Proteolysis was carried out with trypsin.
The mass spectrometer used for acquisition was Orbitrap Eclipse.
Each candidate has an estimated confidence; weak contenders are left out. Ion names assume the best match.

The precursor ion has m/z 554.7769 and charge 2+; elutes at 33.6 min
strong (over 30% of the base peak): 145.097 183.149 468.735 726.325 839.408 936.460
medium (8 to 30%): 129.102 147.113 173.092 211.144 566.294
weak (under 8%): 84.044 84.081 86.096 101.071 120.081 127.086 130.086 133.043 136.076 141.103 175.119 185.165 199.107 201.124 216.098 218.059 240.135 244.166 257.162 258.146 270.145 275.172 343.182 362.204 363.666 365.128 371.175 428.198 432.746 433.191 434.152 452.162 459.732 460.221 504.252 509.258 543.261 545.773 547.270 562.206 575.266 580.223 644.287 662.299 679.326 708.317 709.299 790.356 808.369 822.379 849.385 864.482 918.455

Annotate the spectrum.
m/z 147.11: y1
m/z 275.17: y2
m/z 362.20: y3
m/z 566.29: y5
m/z 726.33: y6
m/z 363.67: y6^2
m/z 839.41: y7
m/z 936.46: y8
m/z 468.74: y8^2
m/z 504.25: y9^2
m/z 173.09: b2
m/z 270.15: b3
m/z 543.26: b5
m/z 129.10: y1-18
m/z 130.09: y1-17
m/z 257.16: y2-18
m/z 258.15: y2-17
m/z 708.32: y6-18
m/z 709.30: y6-17
m/z 822.38: y7-17
m/z 918.46: y8-18
m/z 459.73: y8-18^2
m/z 460.22: y8-17^2
m/z 145.10: a2
m/z 545.77: p-18^2
m/z 183.15: internal-PL-28
m/z 211.14: internal-PL
m/z 216.10: internal-SQ
m/z 218.06: internal-C(+57.02)G
m/z 365.13: internal-C(+57.02)GF
m/z 371.18: internal-PLC(+57.02)
m/z 428.20: internal-PLC(+57.02)G
m/z 452.16: internal-C(+57.02)GFS
m/z 575.27: internal-PLC(+57.02)GF
m/z 662.30: internal-PLC(+57.02)GFS
m/z 84.04: Q-17 immonium
m/z 84.08: K-17 immonium
m/z 86.10: L/I immonium
m/z 101.07: Q immonium
m/z 120.08: F immonium
m/z 133.04: C(cam) immonium

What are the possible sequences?
TAPLC(+57.02)GFSQK
Assignment confidence: almost certain

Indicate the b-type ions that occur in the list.
b2, b3 and b5.

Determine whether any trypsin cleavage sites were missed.
None present.

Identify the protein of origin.
Bifunctional monothiol glutaredoxin-S16 (KIW84_076692, A0A9D4VYI3, Pisum sativum), residues 218 to 227.